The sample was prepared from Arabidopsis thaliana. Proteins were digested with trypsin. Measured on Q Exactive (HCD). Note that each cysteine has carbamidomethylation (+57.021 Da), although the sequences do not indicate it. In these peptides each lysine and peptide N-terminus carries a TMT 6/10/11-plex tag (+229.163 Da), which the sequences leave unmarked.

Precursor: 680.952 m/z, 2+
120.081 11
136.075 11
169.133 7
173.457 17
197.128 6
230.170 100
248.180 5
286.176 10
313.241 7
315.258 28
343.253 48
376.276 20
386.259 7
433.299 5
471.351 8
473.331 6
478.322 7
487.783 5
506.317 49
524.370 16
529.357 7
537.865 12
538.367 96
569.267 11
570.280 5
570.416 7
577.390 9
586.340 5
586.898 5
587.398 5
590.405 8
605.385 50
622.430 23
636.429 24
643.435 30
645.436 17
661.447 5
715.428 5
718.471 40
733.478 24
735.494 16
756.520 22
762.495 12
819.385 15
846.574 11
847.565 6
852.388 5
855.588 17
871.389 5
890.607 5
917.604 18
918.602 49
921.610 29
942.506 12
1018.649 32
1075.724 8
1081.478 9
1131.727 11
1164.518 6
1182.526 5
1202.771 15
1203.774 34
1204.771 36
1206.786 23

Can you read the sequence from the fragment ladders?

The precursor ion (m/z 680.952, charge 2+) has a neutral mass of 1359.889 Da.

y ladder, read from the C-terminal end, beginning with water plus a proton (19.018):
y? 286.176: +267.158 = unidentified residues
y? 643.435: +357.259 = K(+229.16)
y? 756.520: +113.085 = L/I
y? 855.588: +99.068 = V
y? 1018.649: +163.061 = Y
Between the last y ion and the whole peptide (MH+): 342.25 = L/I with the terminal +229.16

b ions: N-terminus first, starting mass one proton (1.007):
b1 343.253: +342.246 = L/I with the terminal +229.16
b2 506.317: +163.064 = Y
b3 605.385: +99.068 = V
b4 718.471: +113.086 = L/I
b5 1075.724: +357.253 = K(+229.16)
Final b -> MH+ less water: 267.16 = unidentified residues

Combined: LYVLK[267.158]. These steps give only the mass of each gap. L stands for leucine or isoleucine, which have the same mass.

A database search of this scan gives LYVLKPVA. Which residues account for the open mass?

PVA accounts for the 267.158 gap (calc. 267.158).
The peptide's calculated mass is 1359.890 Da.

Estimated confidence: 99%
Fragment assignments: y3 = 286.176, y4 = 643.435, y5 = 756.520, y6 = 855.588, y7 = 1018.649, b1 = 343.253, b2 = 506.317, b3 = 605.385, b4 = 718.471, b5 = 1075.724, b5^2 = 538.367, b6^2 = 586.898, b7^2 = 636.429, b5-18^2 = 529.357, a1 = 315.258, a2 = 478.322, a3 = 577.390, int PV-28 = 169.133, int PV = 197.128, int LK = 471.351, int VLK = 570.416, int YVLK = 733.478, imm(Y) = 136.075, whole tag = 230.170, b6^2 isotope = 587.398